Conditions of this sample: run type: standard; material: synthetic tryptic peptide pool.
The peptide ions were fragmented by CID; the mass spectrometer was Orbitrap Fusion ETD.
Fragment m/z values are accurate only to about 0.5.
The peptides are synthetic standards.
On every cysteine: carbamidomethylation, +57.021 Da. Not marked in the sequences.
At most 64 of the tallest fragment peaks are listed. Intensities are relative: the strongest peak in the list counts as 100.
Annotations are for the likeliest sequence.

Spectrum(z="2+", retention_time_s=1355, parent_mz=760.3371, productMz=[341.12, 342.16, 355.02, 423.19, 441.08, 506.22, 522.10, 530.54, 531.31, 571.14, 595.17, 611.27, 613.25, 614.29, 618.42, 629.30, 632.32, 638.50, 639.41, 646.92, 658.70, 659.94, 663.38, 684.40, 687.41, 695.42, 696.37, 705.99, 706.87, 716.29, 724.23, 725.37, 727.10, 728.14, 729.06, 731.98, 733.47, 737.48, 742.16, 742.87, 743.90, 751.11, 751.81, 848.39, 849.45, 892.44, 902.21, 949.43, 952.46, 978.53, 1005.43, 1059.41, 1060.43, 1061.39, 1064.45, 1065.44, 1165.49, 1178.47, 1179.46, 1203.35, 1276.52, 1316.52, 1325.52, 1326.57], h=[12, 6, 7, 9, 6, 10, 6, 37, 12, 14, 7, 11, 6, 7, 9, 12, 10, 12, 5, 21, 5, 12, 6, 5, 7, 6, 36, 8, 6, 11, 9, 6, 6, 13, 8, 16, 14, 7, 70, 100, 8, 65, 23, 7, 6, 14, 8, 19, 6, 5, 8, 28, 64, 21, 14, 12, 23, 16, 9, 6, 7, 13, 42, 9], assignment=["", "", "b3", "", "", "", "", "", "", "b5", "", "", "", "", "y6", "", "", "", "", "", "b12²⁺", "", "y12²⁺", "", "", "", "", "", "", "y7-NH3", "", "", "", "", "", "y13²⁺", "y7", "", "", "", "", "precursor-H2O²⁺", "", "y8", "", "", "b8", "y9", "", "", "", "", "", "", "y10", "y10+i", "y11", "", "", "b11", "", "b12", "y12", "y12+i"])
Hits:
* GHCTDTDDTSLLGK (very strong, 99%)
PTMs: only the fixed ones | Elemental formula: C60H98N18O26S | Theoretical neutral mass: 1518.6620 Da | Intensity explained: 30% | Neutral mass: 1518.660 Da | Specificity: one end was not made by the enzyme | Order not fixed by the main ion series: T9-L11, G13-K14